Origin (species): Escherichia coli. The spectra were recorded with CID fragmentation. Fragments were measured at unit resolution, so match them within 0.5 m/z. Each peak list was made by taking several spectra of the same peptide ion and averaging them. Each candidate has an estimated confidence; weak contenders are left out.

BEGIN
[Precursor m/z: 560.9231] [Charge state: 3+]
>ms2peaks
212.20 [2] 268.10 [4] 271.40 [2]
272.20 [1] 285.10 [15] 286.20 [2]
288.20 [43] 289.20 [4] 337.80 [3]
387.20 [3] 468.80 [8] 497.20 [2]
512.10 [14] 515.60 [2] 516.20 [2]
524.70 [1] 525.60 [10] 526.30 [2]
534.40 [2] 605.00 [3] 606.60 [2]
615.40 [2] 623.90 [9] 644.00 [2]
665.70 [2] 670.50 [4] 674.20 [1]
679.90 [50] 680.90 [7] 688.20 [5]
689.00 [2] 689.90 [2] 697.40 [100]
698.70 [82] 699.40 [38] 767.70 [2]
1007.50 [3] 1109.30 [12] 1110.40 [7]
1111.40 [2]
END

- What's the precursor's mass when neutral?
  Neutral mass = 3 × (m/z − 1.00728) = 1679.747 Da.

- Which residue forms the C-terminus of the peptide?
  Arginine, R.

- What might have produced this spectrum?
  FHGMYQQDDRDIR (confidence 0.99)

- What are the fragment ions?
  y2 at 288.20, y5 2+ at 337.80, y9 2+ at 605.00, y10 2+ at 670.50, y11 2+ at 698.70, y12 3+ at 512.10, b2 at 285.10, b8 at 1007.50, b11 2+ at 697.40, y11-H2O 2+ at 689.90, b11-H2O 2+ at 688.20

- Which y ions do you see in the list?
  y2, y5, y9, y10, y11 and y12.

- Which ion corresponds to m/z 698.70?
  The ion observed at m/z 698.70 is y11 2+. It represents the last 11 residues (GMYQQDDRDIR), charge 2+.